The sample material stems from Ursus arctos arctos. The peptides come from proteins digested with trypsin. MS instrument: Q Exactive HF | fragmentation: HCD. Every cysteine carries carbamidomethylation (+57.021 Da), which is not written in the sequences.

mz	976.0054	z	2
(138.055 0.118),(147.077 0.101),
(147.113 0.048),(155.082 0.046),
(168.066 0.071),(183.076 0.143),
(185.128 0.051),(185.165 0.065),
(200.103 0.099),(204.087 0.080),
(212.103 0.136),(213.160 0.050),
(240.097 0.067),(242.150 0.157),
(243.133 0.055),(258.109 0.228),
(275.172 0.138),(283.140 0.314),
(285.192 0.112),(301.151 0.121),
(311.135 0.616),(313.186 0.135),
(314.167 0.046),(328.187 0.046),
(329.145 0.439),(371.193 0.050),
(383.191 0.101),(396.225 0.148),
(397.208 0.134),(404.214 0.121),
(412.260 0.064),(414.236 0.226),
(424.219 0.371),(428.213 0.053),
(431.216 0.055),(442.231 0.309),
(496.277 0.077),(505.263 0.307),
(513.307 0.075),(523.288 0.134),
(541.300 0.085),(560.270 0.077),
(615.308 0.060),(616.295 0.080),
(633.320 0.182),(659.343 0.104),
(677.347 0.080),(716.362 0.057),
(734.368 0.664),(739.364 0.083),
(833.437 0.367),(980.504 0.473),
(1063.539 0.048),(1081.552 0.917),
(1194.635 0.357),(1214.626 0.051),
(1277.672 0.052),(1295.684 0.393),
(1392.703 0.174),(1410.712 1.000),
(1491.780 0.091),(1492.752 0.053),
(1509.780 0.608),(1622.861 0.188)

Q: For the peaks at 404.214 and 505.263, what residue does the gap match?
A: Between the peaks lies a gap of 101.049, matching threonine (T), for which the residue mass is 101.048.

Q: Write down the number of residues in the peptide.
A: Number of residues: 19.

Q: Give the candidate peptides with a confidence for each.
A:
  EAGALVDTLTFVTQTEGAK: almost certain

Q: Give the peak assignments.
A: 147.113 (y1), 183.076 (b2-H2O), 185.128 (int AL), 185.165 (int LV-CO), 200.103 (int AGA), 213.160 (int LV), 240.097 (b3-H2O), 242.150 (int GAL), 258.109 (b3), 275.172 (y3), 301.151 (a4), 311.135 (b4-H2O), 313.186 (int AGAL), 328.187 (int LVD), 329.145 (b4), 404.214 (y4), 414.236 (a5), 424.219 (b5-H2O), 431.216 (int DTLT), 442.231 (b5), 505.263 (y5), 513.307 (a6), 523.288 (b6-H2O), 541.300 (b6), 615.308 (y6-H2O), 616.295 (y6-NH3), 633.320 (y6), 716.362 (y7-H2O), 734.368 (y7), 739.364 (b8-H2O), 833.437 (y8), 980.504 (y9), 1063.539 (y10-H2O), 1081.552 (y10), 1194.635 (y11), 1277.672 (y12-H2O), 1295.684 (y12), 1392.703 (y13-H2O), 1410.712 (y13), 1491.780 (y14-H2O), 1492.752 (y14-NH3), 1509.780 (y14), 1622.861 (y15)

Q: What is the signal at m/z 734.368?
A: The peak at m/z 734.368 comes from y7, that is, the last 7 residues (TQTEGAK), charge 1+.

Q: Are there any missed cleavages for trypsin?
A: Missed cleavages: none.